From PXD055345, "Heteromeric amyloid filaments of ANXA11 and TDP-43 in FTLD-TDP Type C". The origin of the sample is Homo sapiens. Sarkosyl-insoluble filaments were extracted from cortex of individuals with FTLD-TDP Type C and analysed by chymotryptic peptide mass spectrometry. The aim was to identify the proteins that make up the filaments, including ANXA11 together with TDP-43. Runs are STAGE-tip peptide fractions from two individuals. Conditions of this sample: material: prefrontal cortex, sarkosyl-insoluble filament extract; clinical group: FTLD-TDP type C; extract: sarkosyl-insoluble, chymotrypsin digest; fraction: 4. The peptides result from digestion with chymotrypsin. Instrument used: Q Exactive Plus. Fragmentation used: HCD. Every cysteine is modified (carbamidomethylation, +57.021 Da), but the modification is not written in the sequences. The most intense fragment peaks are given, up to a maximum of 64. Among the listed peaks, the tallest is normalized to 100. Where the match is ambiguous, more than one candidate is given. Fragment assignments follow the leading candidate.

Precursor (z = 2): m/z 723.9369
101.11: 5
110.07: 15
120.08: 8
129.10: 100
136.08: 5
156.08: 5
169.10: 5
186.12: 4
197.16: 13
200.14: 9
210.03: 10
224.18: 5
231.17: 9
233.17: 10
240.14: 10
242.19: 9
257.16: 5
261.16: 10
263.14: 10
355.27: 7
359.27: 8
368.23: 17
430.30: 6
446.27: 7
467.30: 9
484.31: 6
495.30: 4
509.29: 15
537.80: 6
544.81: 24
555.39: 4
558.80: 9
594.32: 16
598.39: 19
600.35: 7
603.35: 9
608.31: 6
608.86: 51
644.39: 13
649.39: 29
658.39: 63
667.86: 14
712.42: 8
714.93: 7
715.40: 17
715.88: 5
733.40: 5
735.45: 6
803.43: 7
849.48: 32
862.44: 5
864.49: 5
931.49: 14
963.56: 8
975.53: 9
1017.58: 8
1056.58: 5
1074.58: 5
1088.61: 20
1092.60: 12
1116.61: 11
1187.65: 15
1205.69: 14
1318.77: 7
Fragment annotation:
- y2, 231.17
- y3, 359.27
- y4, 430.30
- y6, 598.39
- y7, 735.45
- y7²⁺, 368.23
- y8, 864.49
- y9, 963.56
- y10, 1092.60
- y11, 1205.69
- y11²⁺, 603.35
- y12, 1318.77
- b2, 242.19
- b3, 355.27
- b4, 484.31
- b6, 712.42
- b7, 849.48
- b9, 1017.58
- b9²⁺, 509.29
- b10, 1088.61
- b10²⁺, 544.81
- b11²⁺, 608.86
- b12²⁺, 658.39
- y10-H2O, 1074.58
- y10-H2O²⁺, 537.80
- b2-H2O, 224.18
- b4-NH3, 467.30
- b11-NH3²⁺, 600.35
- b12-H2O²⁺, 649.39
- a1, 101.11
- p-H2O²⁺, 714.93
- int. PA, 169.10
- int. AK, 200.14
- int. PAA, 240.14
- immonium H, 110.07
Putative peptide: KLLEVEHPAAKVL (almost certain, 99%)
Matched intensity: 58%; Cleavages seen: 11 of 12; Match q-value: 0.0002; From protein: T-complex protein 1 subunit alpha (TCP1, P17987); Organism: Homo sapiens; Measured neutral mass: 1445.859 Da; Residues the ladder does not order: P8-A9
Probable co-eluting peptide: IFAGKQLEDGRTL [z=2] - b2 261.16, y4 446.27, y7 803.43, y8 931.49, y10 1116.61, y11 1187.65